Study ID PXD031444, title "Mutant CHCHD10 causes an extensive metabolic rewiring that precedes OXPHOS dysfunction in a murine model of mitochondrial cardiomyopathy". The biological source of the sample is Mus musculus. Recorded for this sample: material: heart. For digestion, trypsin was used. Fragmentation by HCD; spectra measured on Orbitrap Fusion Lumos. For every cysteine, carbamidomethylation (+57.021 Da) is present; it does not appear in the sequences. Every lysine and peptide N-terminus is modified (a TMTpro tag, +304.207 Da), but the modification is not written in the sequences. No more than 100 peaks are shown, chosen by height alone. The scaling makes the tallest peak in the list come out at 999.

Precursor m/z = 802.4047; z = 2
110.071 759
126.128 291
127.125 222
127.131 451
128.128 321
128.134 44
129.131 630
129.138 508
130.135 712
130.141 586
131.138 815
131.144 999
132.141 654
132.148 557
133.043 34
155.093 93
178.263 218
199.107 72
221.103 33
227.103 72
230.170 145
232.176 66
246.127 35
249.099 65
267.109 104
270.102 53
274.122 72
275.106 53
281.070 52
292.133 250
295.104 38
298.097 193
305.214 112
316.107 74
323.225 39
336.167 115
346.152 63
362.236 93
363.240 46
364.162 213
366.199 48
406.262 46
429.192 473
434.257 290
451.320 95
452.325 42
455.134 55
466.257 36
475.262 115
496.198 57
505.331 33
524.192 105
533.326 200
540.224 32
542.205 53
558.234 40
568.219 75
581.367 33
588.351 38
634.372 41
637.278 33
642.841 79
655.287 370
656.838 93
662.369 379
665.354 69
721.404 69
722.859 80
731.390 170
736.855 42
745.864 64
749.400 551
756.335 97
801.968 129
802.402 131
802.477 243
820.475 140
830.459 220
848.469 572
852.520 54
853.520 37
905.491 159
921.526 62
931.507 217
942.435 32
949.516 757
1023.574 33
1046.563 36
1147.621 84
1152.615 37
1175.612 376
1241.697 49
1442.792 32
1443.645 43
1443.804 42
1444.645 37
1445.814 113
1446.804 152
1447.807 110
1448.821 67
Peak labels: 292.133 = y2, 429.192 = y3, 558.234 = y4, 655.287 = y5, 756.335 = y6, 942.435 = y8, 434.257 = b1, 533.326 = b2, 662.369 = b3, 749.400 = b4, 848.469 = b5, 949.516 = b6, 1046.563 = b7, 1175.612 = b8, 656.838 = b9(2+), 736.855 = b10(2+), 274.122 = y2-H2O, 540.224 = y4-H2O, 637.278 = y5-H2O, 731.390 = b4-H2O, 830.459 = b5-H2O, 931.507 = b6-H2O, 406.262 = a1, 505.331 = a2, 634.372 = a3, 721.404 = a4, 820.475 = a5, 921.526 = a6, 1147.621 = a8, 802.402 = prec(2+), 199.107 = internal TP, 227.103 = internal PE, 249.099 = internal EH-H2O, 267.109 = internal EH, 270.102 = internal HC-CO, 298.097 = internal HC, 346.152 = internal PEH-H2O, 364.162 = internal PEH, 524.192 = internal PEHC, 110.071 = immonium H, 133.043 = immonium C(cam), 305.214 = whole tag, 126.128 = tag reporter, 127.125 = tag reporter, 127.131 = tag reporter, 128.128 = tag reporter, 128.134 = tag reporter, 129.131 = tag reporter, 129.138 = tag reporter, 130.135 = tag reporter, 130.141 = tag reporter, 131.138 = tag reporter, 131.144 = tag reporter, 132.141 = tag reporter, 132.148 = tag reporter
Candidate: EVESVTPEHCI
Probability: 99%
Modifications: only the fixed ones | Chemical formula: C62[13C]7H111N15[15N]2O24S | Precursor error: +4.0 ppm | Explained intensity: 81% | Cleavages seen: 10 of 10 | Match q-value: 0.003 | From protein: Trifunctional enzyme subunit alpha, mitochondrial (Hadha, Q8BMS1) | Measured neutral mass: 1602.795 Da | Peptide ends: one end was not made by the enzyme